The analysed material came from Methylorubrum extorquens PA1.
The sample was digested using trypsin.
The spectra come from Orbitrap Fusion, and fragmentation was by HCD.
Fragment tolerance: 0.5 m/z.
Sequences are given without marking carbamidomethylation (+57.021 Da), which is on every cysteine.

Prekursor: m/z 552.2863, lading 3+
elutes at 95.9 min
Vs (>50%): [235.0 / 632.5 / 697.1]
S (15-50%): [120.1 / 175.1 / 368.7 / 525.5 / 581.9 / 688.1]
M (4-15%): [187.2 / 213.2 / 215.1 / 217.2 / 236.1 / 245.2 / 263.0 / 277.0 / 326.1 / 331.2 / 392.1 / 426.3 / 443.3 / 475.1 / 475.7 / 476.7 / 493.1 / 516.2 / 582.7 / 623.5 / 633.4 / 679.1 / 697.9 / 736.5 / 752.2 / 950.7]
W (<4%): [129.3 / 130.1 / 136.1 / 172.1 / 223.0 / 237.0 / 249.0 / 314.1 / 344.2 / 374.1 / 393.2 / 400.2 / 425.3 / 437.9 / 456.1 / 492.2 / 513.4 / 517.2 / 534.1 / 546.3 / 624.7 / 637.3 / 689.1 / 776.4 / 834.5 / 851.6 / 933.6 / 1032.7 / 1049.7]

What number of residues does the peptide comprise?
The peptide is 13 residues long.

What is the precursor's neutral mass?
The calculation (m/z − 1.00728) × 3 returns 1653.837 Da.

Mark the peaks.
y1 +R at 175.1 | y2 +R at 331.2 | y5 +YIE at 736.5 | y5^2+ at 368.7 | y6 +D at 851.6 | y6^2+ at 426.3 | y7^2+ +V at 475.7 | y8 +V at 1049.7 | y8^2+ at 525.5 | y9^2+ +I at 581.9 | y10^2+ +T at 632.5 | y11^2+ +E at 697.1 | b2 +DF at 263.0 | b3 +E at 392.1 | b4 +T at 493.1 | y2-NH3 at 314.1 | y3-NH3 at 443.3 | y11-H2O^2+ at 688.1 | a2 at 235.0 | immonium F at 120.1 | immonium Y at 136.1

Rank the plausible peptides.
{"DFETIVVDYIERR": 0.99}

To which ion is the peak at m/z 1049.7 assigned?
The m/z 1049.7 peak is y8, meaning the last 8 residues (VVDYIERR), charge 1+.

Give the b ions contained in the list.
b2, b3 and b4.

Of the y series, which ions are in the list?
y1, y2, y5, y6, y7, y8, y9, y10 and y11.

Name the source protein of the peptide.
4-hydroxy-3-methylbut-2-en-1-yl diphosphate synthase (flavodoxin) (ispG, A0A2N9AUL0), residues 420 to 432.